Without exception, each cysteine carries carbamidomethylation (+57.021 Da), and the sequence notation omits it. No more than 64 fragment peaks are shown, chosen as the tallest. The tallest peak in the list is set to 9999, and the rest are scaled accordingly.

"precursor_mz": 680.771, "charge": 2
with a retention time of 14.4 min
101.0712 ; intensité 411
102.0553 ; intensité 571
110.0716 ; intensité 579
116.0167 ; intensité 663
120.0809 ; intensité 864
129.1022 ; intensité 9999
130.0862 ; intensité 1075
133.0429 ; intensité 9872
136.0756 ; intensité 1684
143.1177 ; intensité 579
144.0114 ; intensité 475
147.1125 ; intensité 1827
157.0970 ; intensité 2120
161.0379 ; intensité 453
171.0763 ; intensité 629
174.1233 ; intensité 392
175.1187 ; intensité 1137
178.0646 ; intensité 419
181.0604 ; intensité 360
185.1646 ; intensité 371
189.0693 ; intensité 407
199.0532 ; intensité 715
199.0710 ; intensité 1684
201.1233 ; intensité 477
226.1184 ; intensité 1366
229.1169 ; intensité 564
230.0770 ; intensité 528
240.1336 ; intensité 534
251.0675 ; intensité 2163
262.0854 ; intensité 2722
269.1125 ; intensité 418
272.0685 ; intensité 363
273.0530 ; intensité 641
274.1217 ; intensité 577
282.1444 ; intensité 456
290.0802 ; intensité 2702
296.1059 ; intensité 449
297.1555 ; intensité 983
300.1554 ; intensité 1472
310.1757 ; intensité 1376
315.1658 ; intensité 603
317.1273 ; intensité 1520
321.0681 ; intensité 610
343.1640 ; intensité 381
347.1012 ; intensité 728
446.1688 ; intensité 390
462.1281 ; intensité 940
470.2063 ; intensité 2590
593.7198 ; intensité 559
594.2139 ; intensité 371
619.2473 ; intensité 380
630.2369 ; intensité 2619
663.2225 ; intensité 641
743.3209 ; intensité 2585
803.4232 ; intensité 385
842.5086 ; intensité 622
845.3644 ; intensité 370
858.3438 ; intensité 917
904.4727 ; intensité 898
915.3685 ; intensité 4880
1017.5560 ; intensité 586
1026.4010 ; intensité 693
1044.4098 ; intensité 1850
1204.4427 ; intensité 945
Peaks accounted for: 102.0553 [imm. E] | 129.1022 [a2] | 130.0862 [y1-NH3] | 133.0429 [imm. C(cam)] | 136.0756 [imm. Y] | 147.1125 [y1] | 157.0970 [b2] | 201.1233 [int DL-CO] | 229.1169 [int DL] | 262.0854 [int CE-CO] | 272.0685 [int CE-H2O] | 274.1217 [int LC] | 290.0802 [int CE] | 310.1757 [y2] | 317.1273 [b3] | 321.0681 [int CC] | 347.1012 [int CEG] | 446.1688 [b4] | 462.1281 [int CEGD] | 470.2063 [y3] | 593.7198 [y9-H2O^2] | 594.2139 [y9-NH3^2] | 630.2369 [y4] | 743.3209 [y5] | 858.3438 [y6] | 915.3685 [y7] | 1026.4010 [y8-H2O] | 1044.4098 [y8] | 1204.4427 [y9]
Proposed sequence: GVCEGDLCCYK
Assignment confidence: 0.99
Also possible: none close
Calculated mass: 1359.5257 Da; Share of listed intensity explained: 71%; Neutral mass: 1359.527 Da

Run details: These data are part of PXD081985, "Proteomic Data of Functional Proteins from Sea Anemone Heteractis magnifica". Sample conditions: organism: Heteractis magnifica; material: tentacle tissue. Cleaved with trypsin. Note that the data were acquired on Q Exactive with HCD fragmentation.